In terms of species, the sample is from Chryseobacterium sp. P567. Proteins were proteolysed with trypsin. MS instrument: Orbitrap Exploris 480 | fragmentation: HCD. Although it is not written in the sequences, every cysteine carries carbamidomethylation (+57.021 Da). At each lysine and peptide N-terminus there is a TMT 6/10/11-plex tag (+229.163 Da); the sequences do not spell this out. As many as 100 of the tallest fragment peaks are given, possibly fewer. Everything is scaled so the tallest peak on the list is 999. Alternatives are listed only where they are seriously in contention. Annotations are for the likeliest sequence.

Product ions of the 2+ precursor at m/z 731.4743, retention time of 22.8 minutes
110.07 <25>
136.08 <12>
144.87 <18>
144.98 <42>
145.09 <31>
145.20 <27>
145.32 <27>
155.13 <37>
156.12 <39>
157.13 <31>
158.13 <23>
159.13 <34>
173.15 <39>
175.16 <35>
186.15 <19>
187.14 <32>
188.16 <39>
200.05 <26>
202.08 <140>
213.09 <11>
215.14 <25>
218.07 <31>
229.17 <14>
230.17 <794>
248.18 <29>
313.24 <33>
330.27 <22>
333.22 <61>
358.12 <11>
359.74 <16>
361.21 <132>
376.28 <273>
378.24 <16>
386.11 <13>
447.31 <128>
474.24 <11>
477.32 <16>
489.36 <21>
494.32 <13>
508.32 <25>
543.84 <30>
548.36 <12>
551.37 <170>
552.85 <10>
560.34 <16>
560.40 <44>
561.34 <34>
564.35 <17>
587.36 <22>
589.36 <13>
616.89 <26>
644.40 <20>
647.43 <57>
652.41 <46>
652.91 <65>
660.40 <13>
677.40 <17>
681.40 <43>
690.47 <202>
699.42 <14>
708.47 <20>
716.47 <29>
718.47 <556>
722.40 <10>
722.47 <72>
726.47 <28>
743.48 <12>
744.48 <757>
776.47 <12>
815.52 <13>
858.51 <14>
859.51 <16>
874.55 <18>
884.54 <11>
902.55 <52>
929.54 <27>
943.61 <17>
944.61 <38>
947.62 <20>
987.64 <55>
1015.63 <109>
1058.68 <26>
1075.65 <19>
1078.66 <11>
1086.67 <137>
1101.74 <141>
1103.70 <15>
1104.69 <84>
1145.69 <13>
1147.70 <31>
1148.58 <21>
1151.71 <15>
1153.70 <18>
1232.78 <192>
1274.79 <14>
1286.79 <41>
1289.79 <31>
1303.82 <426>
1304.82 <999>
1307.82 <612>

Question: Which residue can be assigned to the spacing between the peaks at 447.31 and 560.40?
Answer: The separation is 113.09, consistent with leucine or isoleucine (L/I) at residue mass 113.08.

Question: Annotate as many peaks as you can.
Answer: 230.17: tag ion, 333.22: a1, 361.21: b1, 376.28: y1, 447.31: y2, 508.32: b5²⁺, 543.84: b6²⁺, 551.37: y6²⁺, 560.40: y3, 647.43: y4, 690.47: a2, 718.47: b2, 722.47: precursor-H2O²⁺, 726.47: y5-H2O, 744.48: y5, 815.52: b3, 874.55: a4, 884.54: b4-H2O, 902.55: b4, 987.64: a5, 1015.63: b5, 1058.68: a6, 1086.67: b6, 1101.74: y6

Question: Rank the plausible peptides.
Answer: MKPSLAK
Estimated probability: 0.99

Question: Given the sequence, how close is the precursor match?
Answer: Error -1.2 ppm vs. calculated m/z 731.4751.